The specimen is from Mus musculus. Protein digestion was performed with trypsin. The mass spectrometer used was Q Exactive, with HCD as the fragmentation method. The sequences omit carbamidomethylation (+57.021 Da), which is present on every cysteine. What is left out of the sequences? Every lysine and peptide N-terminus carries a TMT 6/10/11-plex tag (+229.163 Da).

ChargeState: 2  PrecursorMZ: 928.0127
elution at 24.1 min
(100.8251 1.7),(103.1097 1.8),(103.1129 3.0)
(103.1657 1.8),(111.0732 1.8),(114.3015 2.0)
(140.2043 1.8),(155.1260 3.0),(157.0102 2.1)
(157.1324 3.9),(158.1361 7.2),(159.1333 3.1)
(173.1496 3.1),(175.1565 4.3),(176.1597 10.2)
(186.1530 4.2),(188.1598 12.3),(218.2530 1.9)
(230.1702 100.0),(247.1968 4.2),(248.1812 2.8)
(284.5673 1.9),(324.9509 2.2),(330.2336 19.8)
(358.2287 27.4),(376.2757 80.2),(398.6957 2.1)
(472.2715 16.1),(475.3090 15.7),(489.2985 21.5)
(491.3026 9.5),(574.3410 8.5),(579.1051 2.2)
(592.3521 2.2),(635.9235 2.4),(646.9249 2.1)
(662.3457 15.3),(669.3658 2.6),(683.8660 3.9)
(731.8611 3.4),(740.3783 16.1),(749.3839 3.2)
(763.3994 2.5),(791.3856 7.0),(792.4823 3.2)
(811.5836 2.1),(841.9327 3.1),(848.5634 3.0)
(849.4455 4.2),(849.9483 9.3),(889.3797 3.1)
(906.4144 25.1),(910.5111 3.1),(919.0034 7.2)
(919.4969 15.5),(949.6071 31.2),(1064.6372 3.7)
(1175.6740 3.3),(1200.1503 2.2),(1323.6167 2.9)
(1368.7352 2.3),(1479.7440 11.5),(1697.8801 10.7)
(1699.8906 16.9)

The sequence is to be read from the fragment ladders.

The neutral mass calculated from the precursor m/z 928.0127 and charge 2+ is 1854.011 Da.

y ladder as read from the C-terminus, with water plus a proton (19.018) as the base:
y1 376.2757: +357.2579 = K(+229.16)
y2 491.3026: +115.0269 = D
y3 848.5634: +357.2608 = K(+229.16)
y4 949.6071: +101.0437 = T
y5 1064.6372: +115.0301 = D
Remainder from the last y ion to MH+: 790.38 = residues not identified by this step

b series read N-terminus first; origin at a proton (1.007):
b1 358.2287: +357.2214 = Q with the terminal +229.16
b2 472.2715: +114.0428 = N
b3 662.3457: +190.0742 = W(+3.99)
b4 791.3856: +129.0399 = E
b5 906.4144: +115.0288 = D
b(n) 1479.7440: +573.3296 = residues not identified by this step
From the last b ion to the whole peptide (MH+ - H2O): 357.26 = K(+229.16)

So the match is QNW[Trp->Kynurenin]EDTKDK, and its mass works out to 1854.009 Da.

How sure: highly likely
Interpreted peaks:
| m/z | ion |
|---|---|
| 230.17 | tag ion |
| 376.28 | y1 |
| 949.61 | y4 |
| 358.23 | b1 |
| 906.41 | b5 |
| 330.23 | a1 |
| 740.38 | b8++ |
| 472.27 | b2 |
| 475.31 | y4++ |
| 919.50 | parent-NH3++ |
| 662.35 | b3 |
| 1479.74 | b8 |
| 491.30 | y2 |
| 574.34 | internal-DTK |
| 919.00 | parent-H2O++ |
| 791.39 | b4 |
| 683.87 | y7-NH3++ |
| 1064.64 | y5 |
| 731.86 | b8-NH3++ |
| 1175.67 | y6-H2O |
| 848.56 | y3 |